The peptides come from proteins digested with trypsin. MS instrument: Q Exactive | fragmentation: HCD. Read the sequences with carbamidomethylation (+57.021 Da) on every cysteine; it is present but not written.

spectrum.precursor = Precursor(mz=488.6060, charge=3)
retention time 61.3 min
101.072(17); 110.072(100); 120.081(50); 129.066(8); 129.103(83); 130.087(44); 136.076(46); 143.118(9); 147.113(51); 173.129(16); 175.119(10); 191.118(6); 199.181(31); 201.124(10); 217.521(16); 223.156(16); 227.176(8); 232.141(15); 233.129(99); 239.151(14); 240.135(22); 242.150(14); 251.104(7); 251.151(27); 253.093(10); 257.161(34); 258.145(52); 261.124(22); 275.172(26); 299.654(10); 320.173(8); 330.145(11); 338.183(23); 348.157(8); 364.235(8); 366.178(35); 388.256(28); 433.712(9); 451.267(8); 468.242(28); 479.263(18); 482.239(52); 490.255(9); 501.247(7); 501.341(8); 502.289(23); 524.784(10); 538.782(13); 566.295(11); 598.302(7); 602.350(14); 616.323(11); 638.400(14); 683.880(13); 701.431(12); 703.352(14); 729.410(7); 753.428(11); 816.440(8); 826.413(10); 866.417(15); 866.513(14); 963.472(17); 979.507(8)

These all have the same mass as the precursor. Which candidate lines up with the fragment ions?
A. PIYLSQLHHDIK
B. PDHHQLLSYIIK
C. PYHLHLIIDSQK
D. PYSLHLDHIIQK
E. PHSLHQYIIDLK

Selected: D, PYSLHLDHIIQK. The matched b and y ions number 2 for A, 2 for B, 5 for C, 18 for D and 2 for E.

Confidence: 0.99
Identified fragments: 101.07 Q immonium | 110.07 H immonium | 129.10 y1-H2O | 130.09 y1-NH3 | 136.08 Y immonium | 147.11 y1 | 173.13 internal SL-CO | 199.18 internal II-CO | 201.12 internal SL | 223.16 internal LH-CO | 227.18 internal II | 233.13 a2 | 242.15 internal IQ | 251.10 internal YS | 251.15 internal LH | 253.09 internal DH | 257.16 y2-H2O | 258.15 y2-NH3 | 261.12 b2 | 275.17 y2 | 299.65 b5++ | 320.17 internal SLH-H2O | 330.15 b3-H2O | 338.18 internal SLH | 348.16 b3 | 364.24 internal LHL | 366.18 internal HLD | 388.26 y3 | 451.27 internal SLHL | 479.26 internal LHLD | 482.24 b8++ | 501.25 internal YSLH | 501.34 y4 | 502.29 y8++ | 538.78 b9++ | 598.30 b5 | 602.35 y10++ | 638.40 y5 | 683.88 y11++ | 753.43 y6 | 826.41 b7 | 866.51 y7 | 963.47 b8